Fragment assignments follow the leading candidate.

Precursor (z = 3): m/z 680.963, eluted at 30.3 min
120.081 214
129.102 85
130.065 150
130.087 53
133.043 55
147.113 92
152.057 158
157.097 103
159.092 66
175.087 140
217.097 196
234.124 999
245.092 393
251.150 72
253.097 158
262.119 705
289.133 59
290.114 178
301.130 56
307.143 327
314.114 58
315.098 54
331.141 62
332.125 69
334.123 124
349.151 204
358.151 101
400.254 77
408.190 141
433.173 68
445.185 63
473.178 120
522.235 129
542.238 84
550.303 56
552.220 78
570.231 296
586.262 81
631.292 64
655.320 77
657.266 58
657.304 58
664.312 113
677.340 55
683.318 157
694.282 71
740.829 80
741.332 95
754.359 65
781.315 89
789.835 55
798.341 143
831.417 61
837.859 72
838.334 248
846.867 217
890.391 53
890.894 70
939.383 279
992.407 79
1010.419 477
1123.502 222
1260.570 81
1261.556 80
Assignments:
y1 +K: 147.113
y2 +C(cam): 307.143
y3 +T: 408.190
y4 +N: 522.235
y6 +GD: 694.282
y8 +GS: 838.334
y9 +T: 939.383
y10 +A: 1010.419
y11 +I: 1123.502
y14++ +GYH: 740.829
y15++ +N(deam): 798.341
y16++ +P: 846.867
y17++ +S: 890.391
b2 +NF: 262.119
b3 +S: 349.151
b7: 781.315
b12: 1260.570
y1-H2O: 129.102
y1-NH3: 130.087
y2-H2O: 289.133
y2-NH3: 290.114
y10-H2O: 992.407
y15-NH3++: 789.835
y16-H2O++: 837.859
b2-NH3: 245.092
b3-H2O: 331.141
b3-NH3: 332.125
a2: 234.124
int. HI: 251.150
int. YH: 301.130
int. GYH: 358.151
int. PN(deam)GY: 433.173
int. N(deam)GYH: 473.178
int. PN(deam)GYH: 570.231
int. PN(deam)GYHI: 683.318
immonium F: 120.081
immonium C(cam): 133.043
y14++ 13C: 741.332
y17++ 13C: 890.894
Plausible peptides:
  NFSPN(deam)GYHIATGSGDNTC(cam)K	very high
Elemental formula: C85H125N25O32S | Theoretical neutral mass: 2039.8643 Da | Precursor neutral mass: 2039.867 Da | Order not shown by the fragments: N1-F2, G6-Y7, G14-D15

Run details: The material is from Homo sapiens. The sample: clinical group: histologically normal; time: adult; material: monocytes; extract: basic reversed-phase peptide fractionation; method: basic reversed-phase fractionation, LTQ Orbitrap Elite; fraction: 18. The fragmentation method was HCD.